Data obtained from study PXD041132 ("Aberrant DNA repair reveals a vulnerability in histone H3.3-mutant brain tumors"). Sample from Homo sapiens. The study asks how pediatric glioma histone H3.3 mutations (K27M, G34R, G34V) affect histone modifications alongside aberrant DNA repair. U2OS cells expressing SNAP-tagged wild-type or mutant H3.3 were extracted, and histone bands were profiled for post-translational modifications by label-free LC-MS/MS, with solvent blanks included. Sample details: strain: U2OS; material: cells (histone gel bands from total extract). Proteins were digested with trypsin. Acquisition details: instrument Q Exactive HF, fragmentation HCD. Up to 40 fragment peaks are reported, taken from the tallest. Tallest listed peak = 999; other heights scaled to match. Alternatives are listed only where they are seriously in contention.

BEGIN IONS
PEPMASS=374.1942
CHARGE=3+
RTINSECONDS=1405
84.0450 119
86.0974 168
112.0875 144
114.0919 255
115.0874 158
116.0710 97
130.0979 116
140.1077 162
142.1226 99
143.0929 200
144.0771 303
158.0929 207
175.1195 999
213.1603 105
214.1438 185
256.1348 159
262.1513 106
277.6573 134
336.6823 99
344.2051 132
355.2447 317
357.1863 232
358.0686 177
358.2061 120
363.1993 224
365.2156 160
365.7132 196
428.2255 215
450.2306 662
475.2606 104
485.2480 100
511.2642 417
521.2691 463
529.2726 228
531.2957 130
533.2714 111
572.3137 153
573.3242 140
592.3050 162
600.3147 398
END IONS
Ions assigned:
| m/z | ion |
|---|---|
| 84.0450 | E-18 immonium |
| 112.0875 | R-17 immonium |
| 158.0929 | y1-17 |
| 175.1195 | y1 |
| 256.1348 | b5-18^2 |
| 262.1513 | y2 |
| 357.1863 | b3 |
| 363.1993 | y3 |
| 428.2255 | b4 |
| 450.2306 | y4 |
| 511.2642 | b5-18 |
| 521.2691 | y5 |
| 529.2726 | b5 |
| 572.3137 | a6 |
| 592.3050 | y6 |
| 600.3147 | b6 |
Candidate: RAEATAASTSR 0.99
Elemental formula: C43H77N17O18
Monoisotopic mass: 1119.5632 Da
Error: -2.2 ppm
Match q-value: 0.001
Protein match: Synaptosomal-associated protein 29 (SNAP29, O95721)
Neutral mass: 1119.561 Da